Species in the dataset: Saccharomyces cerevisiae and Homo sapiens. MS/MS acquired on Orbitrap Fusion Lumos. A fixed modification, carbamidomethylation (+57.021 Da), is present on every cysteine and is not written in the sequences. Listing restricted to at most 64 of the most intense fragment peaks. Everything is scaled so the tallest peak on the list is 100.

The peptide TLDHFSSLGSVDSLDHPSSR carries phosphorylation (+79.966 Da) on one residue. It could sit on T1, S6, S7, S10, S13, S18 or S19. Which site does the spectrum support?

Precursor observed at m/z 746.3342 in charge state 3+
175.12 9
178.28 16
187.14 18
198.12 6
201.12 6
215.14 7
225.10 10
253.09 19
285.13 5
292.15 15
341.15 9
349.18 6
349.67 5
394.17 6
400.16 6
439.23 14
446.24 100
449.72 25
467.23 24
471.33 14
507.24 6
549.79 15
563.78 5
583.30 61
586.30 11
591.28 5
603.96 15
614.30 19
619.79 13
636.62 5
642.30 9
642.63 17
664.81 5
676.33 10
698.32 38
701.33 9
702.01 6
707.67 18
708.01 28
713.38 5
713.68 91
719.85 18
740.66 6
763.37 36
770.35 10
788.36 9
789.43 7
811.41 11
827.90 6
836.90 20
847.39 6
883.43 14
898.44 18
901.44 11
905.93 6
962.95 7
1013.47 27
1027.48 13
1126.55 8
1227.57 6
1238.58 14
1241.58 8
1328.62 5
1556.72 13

The ions b7+ at 788.36 and b8+ at 901.44 fit S10 and not S7. y8++ at 449.72, y8+ at 898.44 and y9+ at 1013.47 will fit S10 but will not fit S13. S10, not S6, is consistent with b6+ at 701.33, b7+ at 788.36 and b8+ at 901.44. Answer: S10 (TLDHFSSLGS[+79.9663]VDSLDHPSSR).

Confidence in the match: confident, 99%
Interpreted peaks: y1+ +R (175.12), y3+ +SS (349.18), y4+ +P (446.24), y5+ +H (583.30), y5++ (292.15), y6+ +D (698.32), y6++ (349.67), y7+ +L (811.41), y8+ +S (898.44), y8++ (449.72), y9+ +D (1013.47), y9++ (507.24), y17+++ (636.62), b2+ +TL (215.14), b4+ +DH (467.23), b5+ +F (614.30), b6+ +S (701.33), b7+ +S (788.36), b8+ +L (901.44), b14++ (770.35), y11-H3PO4++ (591.28), y12-H3PO4+ (1238.58), y12-H3PO4++ (619.79), y13-H3PO4++ (676.33), y14-H3PO4++ (719.85), y15-H3PO4++ (763.37), y16-H3PO4++ (836.90), y18-H3PO4++ (962.95), b8-H2O+ (883.43), b10-H3PO4+ (1027.48), b11-H3PO4+ (1126.55), b11-H3PO4++ (563.78), b12-H3PO4+ (1241.58), b13-H3PO4+ (1328.62), b13-H3PO4++ (664.81), b15-H3PO4+ (1556.72), b16-H3PO4++ (847.39), a2+ (187.14), a4+ (439.23), a5+ (586.30), p-H3PO4+++ (713.68), p-NH3+++ (740.66), internal SL (201.12), internal DH-CO (225.10), internal DH (253.09), internal HF (285.13), internal DHF (400.16)